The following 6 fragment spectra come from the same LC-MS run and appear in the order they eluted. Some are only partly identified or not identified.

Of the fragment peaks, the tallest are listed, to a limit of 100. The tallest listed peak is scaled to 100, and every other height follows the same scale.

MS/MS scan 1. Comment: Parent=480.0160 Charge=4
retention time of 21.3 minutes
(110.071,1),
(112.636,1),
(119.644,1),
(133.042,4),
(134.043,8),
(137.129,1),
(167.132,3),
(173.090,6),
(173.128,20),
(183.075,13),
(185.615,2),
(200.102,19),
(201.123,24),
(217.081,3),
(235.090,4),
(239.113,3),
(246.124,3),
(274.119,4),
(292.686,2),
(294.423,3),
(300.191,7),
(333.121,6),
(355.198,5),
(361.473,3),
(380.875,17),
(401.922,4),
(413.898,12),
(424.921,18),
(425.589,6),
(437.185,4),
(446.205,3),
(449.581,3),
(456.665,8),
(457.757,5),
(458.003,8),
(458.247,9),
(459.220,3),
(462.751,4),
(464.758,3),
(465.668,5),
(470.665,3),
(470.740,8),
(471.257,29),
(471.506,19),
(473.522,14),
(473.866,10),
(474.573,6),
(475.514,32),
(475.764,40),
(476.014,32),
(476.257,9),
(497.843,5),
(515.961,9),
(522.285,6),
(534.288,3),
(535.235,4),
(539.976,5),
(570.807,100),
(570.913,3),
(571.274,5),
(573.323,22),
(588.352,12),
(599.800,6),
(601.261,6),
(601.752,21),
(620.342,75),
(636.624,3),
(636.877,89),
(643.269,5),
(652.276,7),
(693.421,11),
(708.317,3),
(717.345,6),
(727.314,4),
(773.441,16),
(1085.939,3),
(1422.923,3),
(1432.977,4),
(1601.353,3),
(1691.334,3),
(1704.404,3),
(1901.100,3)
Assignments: y10++ (588.352), y11++ +P (636.877), y11+++ (424.921), y12++ +L (693.421), y13++ +C(+57.02) (773.441), y13+++ (515.961), y15+++ +TA (573.323), b2 +AQ (200.102), b2-NH3 (183.075), p-H2O++++ (475.514), p-NH3++++ (475.764), internal-TAC(+57.02) (333.121), internal-TAC(+57.02)L (446.205), immonium C(cam) (133.042), p-NH3++++ 13C (476.014)
Ranked matches:
1) AQTAC(+57.02)LPPPRPQRPVTK - 0.90
Mass error: -3.4 ppm | Bonds covered: 5 of 16 | Residues whose order the peaks leave open: A1-Q2, T3-A4, P8-K17

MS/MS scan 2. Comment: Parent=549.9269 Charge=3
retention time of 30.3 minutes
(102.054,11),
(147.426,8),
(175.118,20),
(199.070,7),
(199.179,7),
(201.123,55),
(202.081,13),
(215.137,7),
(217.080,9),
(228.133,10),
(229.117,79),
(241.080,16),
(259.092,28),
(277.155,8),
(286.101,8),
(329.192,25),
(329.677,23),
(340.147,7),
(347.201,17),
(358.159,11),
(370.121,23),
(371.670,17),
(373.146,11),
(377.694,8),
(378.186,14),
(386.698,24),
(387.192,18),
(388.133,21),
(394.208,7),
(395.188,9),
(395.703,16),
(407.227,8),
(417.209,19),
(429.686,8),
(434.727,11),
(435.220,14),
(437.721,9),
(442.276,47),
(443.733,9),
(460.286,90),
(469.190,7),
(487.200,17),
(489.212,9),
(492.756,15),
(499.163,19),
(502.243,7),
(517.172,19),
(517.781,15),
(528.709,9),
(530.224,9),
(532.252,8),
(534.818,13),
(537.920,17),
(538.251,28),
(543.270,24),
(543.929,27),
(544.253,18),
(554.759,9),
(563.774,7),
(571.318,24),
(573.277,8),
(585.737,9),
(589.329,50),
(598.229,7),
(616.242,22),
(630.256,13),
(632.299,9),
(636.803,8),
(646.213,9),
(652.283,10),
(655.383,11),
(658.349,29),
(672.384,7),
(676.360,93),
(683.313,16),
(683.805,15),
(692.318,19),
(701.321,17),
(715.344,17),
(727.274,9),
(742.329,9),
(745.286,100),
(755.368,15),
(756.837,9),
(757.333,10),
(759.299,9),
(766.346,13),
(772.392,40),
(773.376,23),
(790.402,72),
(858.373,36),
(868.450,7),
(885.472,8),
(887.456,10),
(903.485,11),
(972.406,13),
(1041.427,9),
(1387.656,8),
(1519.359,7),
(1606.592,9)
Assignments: y1 +R (175.118), y3 +TA (347.201), y4 +L (460.286), y5 +E (589.329), y6 +S (676.360), y7 +N (790.402), y7++ (395.703), y8 +I (903.485), b2 +VE (229.117), b3 +E (358.159), b4 +E (487.200), b5 +E (616.242), b6 +E (745.286), b7 +I (858.373), b8 +N (972.406), y3-H2O (329.192), y4-H2O (442.276), y5-H2O (571.318), y6-H2O (658.349), y6-H2O++ (329.677), y7-H2O (772.392), y7-NH3 (773.376), y7-H2O++ (386.698), y7-NH3++ (387.192), y8-H2O (885.472), y8-NH3++ (443.733), y11-H2O++ (636.803), y12-H2O++ (701.321), y13-NH3++ (766.346), b3-H2O (340.147), b4-H2O (469.190), b5-H2O (598.229), b6-H2O (727.274), b9-H2O (1041.427), a2 (201.123), p-NH3+++ (544.253), internal-SE-H2O (199.070), internal-NS (202.081), internal-LT (215.137), internal-SE (217.080), internal-IN (228.133), internal-EE-H2O (241.080), internal-EE (259.092), internal-EEE-H2O (370.121), internal-EEE (388.133), internal-EEEE (517.172), immonium E (102.054)
Ranked matches:
1) VEEEEEINSELTAR - 0.99
Mass error: -2.8 ppm | Bonds covered: 11 of 13 | Residues whose order the peaks leave open: V1-E2, T12-A13

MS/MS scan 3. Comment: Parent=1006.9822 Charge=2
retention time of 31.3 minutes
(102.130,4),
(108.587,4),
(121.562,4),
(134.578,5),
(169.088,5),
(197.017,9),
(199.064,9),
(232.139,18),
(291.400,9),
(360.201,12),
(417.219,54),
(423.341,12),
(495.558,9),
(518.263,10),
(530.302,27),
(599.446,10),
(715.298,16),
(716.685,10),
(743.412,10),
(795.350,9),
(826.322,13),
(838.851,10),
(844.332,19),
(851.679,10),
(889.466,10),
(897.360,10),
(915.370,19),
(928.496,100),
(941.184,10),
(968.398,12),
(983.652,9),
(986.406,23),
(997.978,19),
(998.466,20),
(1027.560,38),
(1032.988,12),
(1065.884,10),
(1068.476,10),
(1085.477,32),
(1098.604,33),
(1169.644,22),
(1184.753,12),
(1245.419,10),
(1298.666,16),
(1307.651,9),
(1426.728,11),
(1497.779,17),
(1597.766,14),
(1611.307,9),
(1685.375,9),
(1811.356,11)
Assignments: y2 +GR (232.139), y3 +Q (360.201), y4 +G (417.219), y5 +I (530.302), y7 +NV (743.412), y9 +GQ (928.496), y10 +V (1027.560), y11 +A (1098.604), y12 +A (1169.644), y13 +E (1298.666), y14 +Q (1426.728), y15 +A (1497.779), b7 (715.298), b8 +E (844.332), b9 +A (915.370), b10 +A (986.406), b11 +V (1085.477), b8-H2O (826.322), b9-H2O (897.360), b10-H2O (968.398), p-H2O++ (997.978), p-NH3++ (998.466)
Ranked matches:
1) EGEEAAQEAAVGQNVIGQGR - 0.99
Mass error: -3.0 ppm | Bonds covered: 12 of 19 | Residues whose order the peaks leave open: E1-A5, G12-Q13, N14-V15, G19-R20

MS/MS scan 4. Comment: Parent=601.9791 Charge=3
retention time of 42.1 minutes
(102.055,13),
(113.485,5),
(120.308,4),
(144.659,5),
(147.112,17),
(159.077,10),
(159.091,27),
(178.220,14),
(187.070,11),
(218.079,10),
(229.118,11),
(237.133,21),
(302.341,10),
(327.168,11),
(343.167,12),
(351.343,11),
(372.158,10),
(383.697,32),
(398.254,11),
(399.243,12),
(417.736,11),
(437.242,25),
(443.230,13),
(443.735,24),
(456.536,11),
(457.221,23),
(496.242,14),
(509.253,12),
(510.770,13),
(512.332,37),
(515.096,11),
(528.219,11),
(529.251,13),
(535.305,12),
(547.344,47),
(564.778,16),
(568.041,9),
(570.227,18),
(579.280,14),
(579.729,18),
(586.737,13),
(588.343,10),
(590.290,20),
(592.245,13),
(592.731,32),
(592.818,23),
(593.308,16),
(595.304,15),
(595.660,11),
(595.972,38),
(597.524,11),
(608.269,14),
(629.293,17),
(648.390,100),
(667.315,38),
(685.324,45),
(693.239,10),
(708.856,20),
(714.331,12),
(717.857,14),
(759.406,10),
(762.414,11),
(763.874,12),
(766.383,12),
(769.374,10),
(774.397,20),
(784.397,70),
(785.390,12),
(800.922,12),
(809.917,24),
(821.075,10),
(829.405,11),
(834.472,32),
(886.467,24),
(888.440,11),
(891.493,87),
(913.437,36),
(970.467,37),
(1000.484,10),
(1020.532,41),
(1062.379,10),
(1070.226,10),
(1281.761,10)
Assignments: y1 +K (147.112), y5 (547.344), y6 +T (648.390), y7 +W (834.472), y7++ (417.736), y8 +G (891.493), y9 +E (1020.532), y9++ (510.770), b2 +VH (237.133), b6 (685.324), b6++ (343.167), b7 +V (784.397), b8 +E (913.437), b8++ (457.221), b9 +G (970.467), b11++ +WT (629.293), b15++ (829.405), y8-H2O++ (437.242), b6-H2O (667.315), b7-H2O (766.383), b7-H2O++ (383.697), b13-H2O++ (714.331), b14-H2O++ (763.874), p-H2O+++ (595.972), internal-EG-CO (159.077), internal-EG (187.070), internal-VE (229.118), immonium E (102.055), immonium W (159.091)
Ranked matches:
1) VHPSYTVEGWTSTVIK - 0.99
Mass error: -2.7 ppm | Bonds covered: 8 of 15 | Residues whose order the peaks leave open: V1-H2, P3-T6, S12-I15

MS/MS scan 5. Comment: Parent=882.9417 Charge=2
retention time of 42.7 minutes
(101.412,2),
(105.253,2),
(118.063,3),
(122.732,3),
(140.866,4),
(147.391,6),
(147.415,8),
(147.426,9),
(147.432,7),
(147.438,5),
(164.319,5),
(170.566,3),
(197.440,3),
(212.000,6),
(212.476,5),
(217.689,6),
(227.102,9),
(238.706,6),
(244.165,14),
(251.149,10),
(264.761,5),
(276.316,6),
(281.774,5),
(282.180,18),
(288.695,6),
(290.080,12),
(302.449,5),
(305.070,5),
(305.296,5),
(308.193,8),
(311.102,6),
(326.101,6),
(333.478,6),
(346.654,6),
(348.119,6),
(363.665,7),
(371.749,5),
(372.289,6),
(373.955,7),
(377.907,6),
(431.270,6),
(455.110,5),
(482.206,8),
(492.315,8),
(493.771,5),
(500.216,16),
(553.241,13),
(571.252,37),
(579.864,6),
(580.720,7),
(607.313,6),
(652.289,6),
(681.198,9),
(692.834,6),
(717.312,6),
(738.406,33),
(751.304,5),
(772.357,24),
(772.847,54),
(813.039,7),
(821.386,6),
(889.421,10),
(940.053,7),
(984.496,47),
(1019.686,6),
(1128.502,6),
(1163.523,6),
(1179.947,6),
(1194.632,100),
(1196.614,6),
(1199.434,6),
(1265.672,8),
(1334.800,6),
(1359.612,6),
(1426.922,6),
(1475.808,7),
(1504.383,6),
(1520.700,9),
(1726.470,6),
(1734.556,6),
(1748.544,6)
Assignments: y9 (984.496), y11 +PL (1194.632), y12 +A (1265.672), y14 +PL (1475.808), y14++ (738.406), b2 +EC(+57.02) (290.080), b4 +PL (500.216), b5 +A (571.252), b4-H2O (482.206), b5-H2O (553.241), internal-PLA (282.180), internal-PLP (308.193), internal-PLAPL (492.315)
Ranked matches:
1) EC(+57.02)PLAPLPPSVDDNLK - 0.90
Mass error: -4.3 ppm | Bonds covered: 4 of 15 | Residues whose order the peaks leave open: E1-C2, P3-L4, P6-L7, P8-K16

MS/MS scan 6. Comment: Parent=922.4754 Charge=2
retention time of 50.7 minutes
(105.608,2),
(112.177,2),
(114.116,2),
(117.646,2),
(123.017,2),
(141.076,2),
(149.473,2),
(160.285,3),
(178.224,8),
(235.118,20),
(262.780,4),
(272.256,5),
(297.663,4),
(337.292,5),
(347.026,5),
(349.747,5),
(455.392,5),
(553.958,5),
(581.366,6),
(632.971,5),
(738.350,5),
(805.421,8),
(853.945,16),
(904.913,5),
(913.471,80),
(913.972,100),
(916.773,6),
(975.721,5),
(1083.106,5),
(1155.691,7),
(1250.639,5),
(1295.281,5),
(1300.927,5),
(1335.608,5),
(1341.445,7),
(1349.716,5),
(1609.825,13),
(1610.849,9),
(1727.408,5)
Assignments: y14 (1609.825), y14++ (805.421), y15++ +P (853.945), b2 +HP (235.118), p-H2O++ (913.471), p-NH3++ (913.972)
Ranked matches:
1) HPFLVGLHFSFQTADK - 0.60

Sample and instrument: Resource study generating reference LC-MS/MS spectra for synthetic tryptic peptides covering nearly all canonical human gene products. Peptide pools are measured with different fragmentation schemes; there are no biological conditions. Sample details: run type: standard. Fragmentation was done with HCD. Origin: chemical peptide synthesis.